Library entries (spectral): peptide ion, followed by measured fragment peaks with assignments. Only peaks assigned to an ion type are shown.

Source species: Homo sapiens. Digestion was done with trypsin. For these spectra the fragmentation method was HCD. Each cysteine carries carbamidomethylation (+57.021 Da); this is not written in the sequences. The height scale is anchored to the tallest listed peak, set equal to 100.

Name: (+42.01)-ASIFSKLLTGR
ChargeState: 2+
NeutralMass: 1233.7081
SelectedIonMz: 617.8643
masses: [120.081, 175.120, 199.181, 201.088, 227.177, 286.178, 296.162, 314.173, 333.191, 387.750, 446.275, 461.285, 559.359, 561.344, 687.456, 774.488, 921.555, 1034.647]
heights: [9, 16, 4, 10, 4, 17, 43, 38, 17, 5, 36, 8, 57, 8, 34, 93, 100, 9]
ann: ["Imm-F", "y1", "LL-CO internal", "b2", "LL internal", "a3", "b3-H2O", "b3", "y3", "y7 2+", "y4", "y8 2+", "y5", "y10 2+", "y6", "y7", "y8", "y9"]
Estimated confidence: 99%